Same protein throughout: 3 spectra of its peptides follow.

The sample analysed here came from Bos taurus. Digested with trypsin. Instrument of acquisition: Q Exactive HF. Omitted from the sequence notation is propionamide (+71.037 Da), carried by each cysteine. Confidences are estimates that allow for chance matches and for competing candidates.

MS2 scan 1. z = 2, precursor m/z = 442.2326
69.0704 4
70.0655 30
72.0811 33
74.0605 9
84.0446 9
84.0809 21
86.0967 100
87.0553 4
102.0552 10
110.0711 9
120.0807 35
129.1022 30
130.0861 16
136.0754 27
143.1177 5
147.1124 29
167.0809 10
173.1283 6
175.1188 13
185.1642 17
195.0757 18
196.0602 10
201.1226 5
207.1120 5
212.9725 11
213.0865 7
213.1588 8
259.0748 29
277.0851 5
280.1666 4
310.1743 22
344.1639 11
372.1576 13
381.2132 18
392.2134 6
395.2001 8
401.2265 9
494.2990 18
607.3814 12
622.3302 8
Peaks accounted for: 147.1124 -> y1; 310.1743 -> y2; 381.2132 -> y3; 494.2990 -> y4; 607.3814 -> y5; 277.0851 -> b2; 129.1022 -> y1-H2O; 130.0861 -> y1-NH3; 213.0865 -> b2-CH4SO; 259.0748 -> b2-H2O; 372.1576 -> b3-H2O; 102.0552 -> a1; 84.0446 -> Imm-E-H2O; 84.0809 -> Imm-K-NH3; 86.0967 -> Imm-L/I; 136.0754 -> Imm-Y
ID: EM[+15.9949]ILAYK
Estimated probability: 99%
Next best: none

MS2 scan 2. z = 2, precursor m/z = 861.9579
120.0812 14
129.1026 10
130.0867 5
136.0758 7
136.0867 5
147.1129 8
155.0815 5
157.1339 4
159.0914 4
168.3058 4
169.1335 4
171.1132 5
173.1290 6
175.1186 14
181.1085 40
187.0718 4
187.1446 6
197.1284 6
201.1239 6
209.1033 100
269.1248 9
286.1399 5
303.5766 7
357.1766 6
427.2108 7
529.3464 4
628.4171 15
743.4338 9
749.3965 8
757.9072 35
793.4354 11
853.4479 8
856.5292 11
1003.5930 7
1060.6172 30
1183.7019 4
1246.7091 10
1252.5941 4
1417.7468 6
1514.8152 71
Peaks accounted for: 175.1186 -> y1; 529.3464 -> y5; 628.4171 -> y6; 743.4338 -> y7; 856.5292 -> y8; 1003.5930 -> y9; 1060.6172 -> y10; 1246.7091 -> y11; 1417.7468 -> y13; 1514.8152 -> y14; 757.9072 -> y14^2; 793.4354 -> y15^2; 209.1033 -> b2; 749.3965 -> y14-NH3^2; 181.1085 -> a2; 853.4479 -> prec-NH3^2; 155.0815 -> int PG; 171.1132 -> int VA; 269.1248 -> int PGN; 120.0812 -> Imm-F; 159.0914 -> Imm-W
ID: HAPGNWGFLDVVAALR
Estimated probability: 99%
Next best: none

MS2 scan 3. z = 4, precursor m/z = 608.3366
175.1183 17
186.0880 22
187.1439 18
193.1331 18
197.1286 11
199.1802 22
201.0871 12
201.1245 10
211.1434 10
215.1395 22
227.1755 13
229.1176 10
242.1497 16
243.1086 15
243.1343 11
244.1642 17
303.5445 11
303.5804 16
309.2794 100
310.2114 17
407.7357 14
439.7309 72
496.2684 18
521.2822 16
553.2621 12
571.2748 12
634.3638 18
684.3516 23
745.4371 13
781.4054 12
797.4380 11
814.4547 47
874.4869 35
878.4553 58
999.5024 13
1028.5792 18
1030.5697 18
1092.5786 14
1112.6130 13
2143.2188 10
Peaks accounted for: 175.1183 -> y1; 521.2822 -> y4; 634.3638 -> y5; 781.4054 -> y6; 878.4553 -> y7; 439.7309 -> y7^2; 496.2684 -> y8^2; 1092.5786 -> y9; 201.0871 -> b2; 571.2748 -> b5; 684.3516 -> b6; 797.4380 -> b7; 999.5024 -> b9; 814.4547 -> y7-CH4SO; 553.2621 -> b5-H2O
ID: EALQELLSDIIITLPM[+15.9949]LQFAR
Estimated probability: 99%
Next best: none

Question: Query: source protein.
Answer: Carboxylic ester hydrolase (CES3, F1MI11).

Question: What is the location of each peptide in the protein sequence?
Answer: HAPGNWGFLDVVAALR (195-210), EMILAYK (303-309), EALQELLSDIIITLPMLQFAR (409-429).

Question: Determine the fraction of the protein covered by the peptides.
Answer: Sequence coverage is 8% (44 of 573 residues).